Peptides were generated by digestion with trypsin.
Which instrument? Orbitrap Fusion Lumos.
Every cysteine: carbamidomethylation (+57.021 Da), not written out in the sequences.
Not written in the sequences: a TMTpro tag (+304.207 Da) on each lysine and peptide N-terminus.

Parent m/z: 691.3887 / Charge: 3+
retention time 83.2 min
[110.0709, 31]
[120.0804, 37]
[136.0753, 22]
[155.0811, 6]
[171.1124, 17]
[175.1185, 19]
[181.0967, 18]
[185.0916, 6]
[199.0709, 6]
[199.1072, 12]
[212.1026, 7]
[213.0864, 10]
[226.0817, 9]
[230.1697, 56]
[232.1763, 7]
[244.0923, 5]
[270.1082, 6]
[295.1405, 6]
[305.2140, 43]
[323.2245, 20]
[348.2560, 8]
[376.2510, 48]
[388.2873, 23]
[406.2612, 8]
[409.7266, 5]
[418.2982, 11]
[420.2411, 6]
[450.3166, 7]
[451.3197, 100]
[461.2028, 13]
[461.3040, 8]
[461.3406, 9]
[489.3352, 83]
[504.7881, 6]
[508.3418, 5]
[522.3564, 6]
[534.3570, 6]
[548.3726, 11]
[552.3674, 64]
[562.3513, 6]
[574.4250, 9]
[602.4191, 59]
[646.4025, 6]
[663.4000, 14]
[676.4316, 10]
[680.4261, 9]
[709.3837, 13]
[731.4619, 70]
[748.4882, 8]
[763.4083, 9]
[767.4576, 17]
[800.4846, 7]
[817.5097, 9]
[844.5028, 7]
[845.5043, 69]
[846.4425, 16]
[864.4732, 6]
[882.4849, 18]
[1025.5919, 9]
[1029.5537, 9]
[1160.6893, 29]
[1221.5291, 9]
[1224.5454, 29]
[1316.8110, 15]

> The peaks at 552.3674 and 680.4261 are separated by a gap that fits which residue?
A residue mass of 128.0586, that of glutamine (Q), matches the observed gap of 128.0587.

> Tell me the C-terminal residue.
Lysine [K].

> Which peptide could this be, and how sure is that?
ALIENPTFDSQTK
Confidence: firm, 99%
Other candidates: none found

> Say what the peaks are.
451.3197 (y1) | 552.3674 (y2) | 680.4261 (y3) | 767.4576 (y4) | 882.4849 (y5) | 1029.5537 (y6) | 376.2510 (b1) | 489.3352 (b2) | 602.4191 (b3) | 731.4619 (b4) | 845.5043 (b5) | 534.3570 (y2-18) | 663.4000 (y3-17) | 864.4732 (y5-18) | 1025.5919 (b7-18) | 348.2560 (a1) | 461.3406 (a2) | 574.4250 (a3) | 817.5097 (a5) | 171.1124 (internal-PT-28) | 181.0967 (internal-PT-18) | 199.1072 (internal-PT) | 212.1026 (internal-NP) | 226.0817 (internal-EN-18) | 244.0923 (internal-EN) | 461.2028 (internal-PTFD) | 120.0804 (F immonium) | 305.2140 (whole tag)

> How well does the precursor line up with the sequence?
Error in ppm: -0.2 (calculated m/z 691.3888).

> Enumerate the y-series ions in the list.
y1, y2, y3, y4, y5 and y6.

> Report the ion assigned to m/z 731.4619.
The peak at m/z 731.4619 belongs to b4, i.e. the first 4 residues (ALIE), charge 1+.